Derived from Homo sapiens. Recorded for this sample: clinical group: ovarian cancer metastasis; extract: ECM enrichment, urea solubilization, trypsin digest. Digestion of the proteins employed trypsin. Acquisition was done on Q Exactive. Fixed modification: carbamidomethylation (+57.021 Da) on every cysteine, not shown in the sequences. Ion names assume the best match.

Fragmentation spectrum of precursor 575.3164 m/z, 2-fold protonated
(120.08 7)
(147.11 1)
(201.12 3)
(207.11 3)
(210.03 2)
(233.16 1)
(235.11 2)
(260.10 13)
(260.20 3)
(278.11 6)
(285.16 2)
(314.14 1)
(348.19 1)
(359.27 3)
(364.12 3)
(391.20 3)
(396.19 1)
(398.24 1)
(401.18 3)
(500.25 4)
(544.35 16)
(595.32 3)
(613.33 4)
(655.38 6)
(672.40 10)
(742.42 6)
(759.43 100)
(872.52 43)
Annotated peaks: 147.11 = y1 | 260.20 = y2 | 359.27 = y3 | 544.35 = y5 | 672.40 = y6 | 759.43 = y7 | 872.52 = y8 | 278.11 = b2 | 391.20 = b3 | 655.38 = y6-NH3 | 260.10 = b2-H2O | 201.12 = int LS | 285.16 = int GQV | 314.14 = int QGQ | 348.19 = int FLS | 398.24 = int GQVL | 401.18 = int SQGQ | 120.08 = imm. F
ID: [+43.0058]-SFLSQGQVLK (0.85)
Calculated mass: 1148.6190 Da
Precursor mass error: -0.6 ppm
Bonds covered: 7 of 9
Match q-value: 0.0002
Protein: ATP synthase peripheral stalk subunit OSCP, mitochondrial (ATP5PO, P48047)
Residues: 163-172
Taxon: Homo sapiens
Neutral mass: 1148.618 Da
Stretches of unproven order: S1-F2, G6-Q7